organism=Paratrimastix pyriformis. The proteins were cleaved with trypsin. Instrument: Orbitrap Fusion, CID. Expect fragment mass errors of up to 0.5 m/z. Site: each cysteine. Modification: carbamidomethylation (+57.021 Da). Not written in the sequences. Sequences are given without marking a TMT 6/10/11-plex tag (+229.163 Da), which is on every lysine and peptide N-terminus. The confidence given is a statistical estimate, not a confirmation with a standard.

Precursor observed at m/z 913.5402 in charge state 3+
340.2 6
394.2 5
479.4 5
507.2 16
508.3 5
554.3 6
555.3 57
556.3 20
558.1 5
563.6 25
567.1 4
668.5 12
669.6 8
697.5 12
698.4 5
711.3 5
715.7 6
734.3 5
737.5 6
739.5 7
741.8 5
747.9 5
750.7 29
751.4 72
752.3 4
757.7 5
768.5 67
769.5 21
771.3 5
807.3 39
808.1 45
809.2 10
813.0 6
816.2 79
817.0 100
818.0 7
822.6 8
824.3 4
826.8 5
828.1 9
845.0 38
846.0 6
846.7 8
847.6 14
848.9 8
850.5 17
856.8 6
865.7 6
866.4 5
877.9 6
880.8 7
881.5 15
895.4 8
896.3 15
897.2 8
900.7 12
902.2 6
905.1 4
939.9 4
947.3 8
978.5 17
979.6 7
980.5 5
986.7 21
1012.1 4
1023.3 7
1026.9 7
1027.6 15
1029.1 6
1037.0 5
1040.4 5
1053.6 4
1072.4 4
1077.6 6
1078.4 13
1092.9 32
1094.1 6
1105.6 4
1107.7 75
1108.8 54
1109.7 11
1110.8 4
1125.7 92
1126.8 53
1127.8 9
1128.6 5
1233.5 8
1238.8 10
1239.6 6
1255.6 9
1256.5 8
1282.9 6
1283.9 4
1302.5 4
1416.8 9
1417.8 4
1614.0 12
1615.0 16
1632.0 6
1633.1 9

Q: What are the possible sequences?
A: LVALAAPIEPPQALPDSSALPALVR (very strong)

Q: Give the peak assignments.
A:
y5: 555.3
y6: 668.5
y7: 739.5
y11: 1125.7
y11^2: 563.6
y12: 1238.8
y16: 1632.0
y16^2: 816.2
b5: 697.5
b6: 768.5
b7: 865.7
b8: 978.5
b9: 1107.7
b13^2: 751.4
b14: 1614.0
b14^2: 807.3
b20^2: 1092.9
b24^2: 1282.9
y9-18: 895.4
b19-18^2 or b19-17^2: 1027.6
y5 13C: 556.3
b5 13C: 698.4
b6 13C: 769.5
b8 13C: 979.6
b9 13C: 1108.8
y11 13C: 1126.8

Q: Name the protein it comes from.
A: RNA polymerase II-associated protein 1 (PAPYR_1749, A0ABQ8UR95), residues 521 to 545.

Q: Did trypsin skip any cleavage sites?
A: Missed sites: 0.